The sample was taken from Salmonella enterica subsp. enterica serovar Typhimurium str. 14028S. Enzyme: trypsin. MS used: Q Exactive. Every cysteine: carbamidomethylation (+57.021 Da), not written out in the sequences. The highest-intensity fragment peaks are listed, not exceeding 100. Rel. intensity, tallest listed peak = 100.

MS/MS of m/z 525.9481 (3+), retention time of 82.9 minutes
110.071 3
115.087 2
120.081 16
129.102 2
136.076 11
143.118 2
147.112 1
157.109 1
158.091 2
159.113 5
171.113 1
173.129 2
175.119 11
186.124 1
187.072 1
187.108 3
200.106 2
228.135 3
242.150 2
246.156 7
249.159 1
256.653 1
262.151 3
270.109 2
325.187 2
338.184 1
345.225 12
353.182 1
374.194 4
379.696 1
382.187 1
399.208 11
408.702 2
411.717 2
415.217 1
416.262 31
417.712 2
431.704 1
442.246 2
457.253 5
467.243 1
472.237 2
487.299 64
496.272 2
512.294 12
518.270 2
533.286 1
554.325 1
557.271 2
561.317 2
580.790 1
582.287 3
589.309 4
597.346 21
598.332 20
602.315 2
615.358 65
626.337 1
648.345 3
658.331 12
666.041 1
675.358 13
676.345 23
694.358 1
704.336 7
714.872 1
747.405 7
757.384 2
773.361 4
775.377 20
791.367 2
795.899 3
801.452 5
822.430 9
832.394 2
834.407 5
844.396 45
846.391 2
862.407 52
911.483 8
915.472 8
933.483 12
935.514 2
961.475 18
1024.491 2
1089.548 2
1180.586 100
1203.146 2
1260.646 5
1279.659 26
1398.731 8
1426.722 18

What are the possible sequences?
ADVRDFASVQAAVAR
ID confidence: almost certain, 99%

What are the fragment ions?
m/z 175.119: y1
m/z 246.156: y2
m/z 345.225: y3
m/z 416.262: y4
m/z 487.299: y5
m/z 615.358: y6
m/z 801.452: y8
m/z 187.072: b2
m/z 442.246: b4
m/z 557.271: b5
m/z 704.336: b6
m/z 775.377: b7
m/z 862.407: b8
m/z 431.704: b8^2
m/z 961.475: b9
m/z 580.790: b11^2
m/z 157.109: y1-H2O
m/z 158.091: y1-NH3
m/z 598.332: y6-NH3
m/z 844.396: b8-H2O
m/z 472.237: b9-H2O^2
m/z 676.345: a6
m/z 834.407: a8
m/z 933.483: a9
m/z 143.118: int. AV-CO
m/z 159.113: int. SV-CO
m/z 171.113: int. AV
m/z 187.108: int. SV
m/z 228.135: int. VQ
m/z 242.150: int. AAV
m/z 518.270: int. VRDF
m/z 120.081: F immonium